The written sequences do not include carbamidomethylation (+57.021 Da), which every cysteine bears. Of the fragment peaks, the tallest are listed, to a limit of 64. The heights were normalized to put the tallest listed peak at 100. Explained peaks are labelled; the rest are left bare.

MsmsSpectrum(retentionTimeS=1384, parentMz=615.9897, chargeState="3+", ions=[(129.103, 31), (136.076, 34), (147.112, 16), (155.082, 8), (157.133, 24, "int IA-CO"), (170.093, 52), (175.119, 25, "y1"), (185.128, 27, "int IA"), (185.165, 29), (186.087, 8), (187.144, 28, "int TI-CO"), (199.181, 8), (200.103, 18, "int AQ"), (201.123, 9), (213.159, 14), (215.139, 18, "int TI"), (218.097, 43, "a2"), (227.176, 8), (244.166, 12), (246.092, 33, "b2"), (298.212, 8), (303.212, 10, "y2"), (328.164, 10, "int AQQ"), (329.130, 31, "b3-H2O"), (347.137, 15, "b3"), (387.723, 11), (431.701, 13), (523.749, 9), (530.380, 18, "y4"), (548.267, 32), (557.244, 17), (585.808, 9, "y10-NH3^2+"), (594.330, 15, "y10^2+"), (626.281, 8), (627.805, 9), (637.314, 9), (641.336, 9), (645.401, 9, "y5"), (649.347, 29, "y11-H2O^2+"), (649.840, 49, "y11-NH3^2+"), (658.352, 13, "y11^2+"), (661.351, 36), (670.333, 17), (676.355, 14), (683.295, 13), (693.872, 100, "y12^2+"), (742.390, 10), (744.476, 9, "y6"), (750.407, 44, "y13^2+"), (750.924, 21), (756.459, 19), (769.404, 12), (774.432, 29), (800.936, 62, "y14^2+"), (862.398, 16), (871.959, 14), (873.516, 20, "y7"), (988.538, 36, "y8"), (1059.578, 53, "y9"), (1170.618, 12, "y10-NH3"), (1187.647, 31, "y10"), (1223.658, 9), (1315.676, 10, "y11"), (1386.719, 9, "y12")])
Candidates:
1) NMTIAQQADEVDKVKR	0.99
Theoretical neutral mass: 1844.9414 Da | Matched intensity: 59% | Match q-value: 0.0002 | Protein match: Inosine-5'-monophosphate dehydrogenase (guaB, B0MGB3) | Position in protein: 73-88 | Species: Anaerostipes caccae | Order not fixed by the main ion series: N1-M2, K13-V14

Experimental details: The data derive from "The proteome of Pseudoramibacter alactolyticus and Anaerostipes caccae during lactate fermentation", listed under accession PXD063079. Species in the dataset: Anaerostipes caccae and Pseudoramibacter alactolyticus. Recorded for this sample: material: cells; time: mid-exponential phase. Proteolytic enzyme: trypsin. MS2 spectra: HCD, acquired on Q Exactive.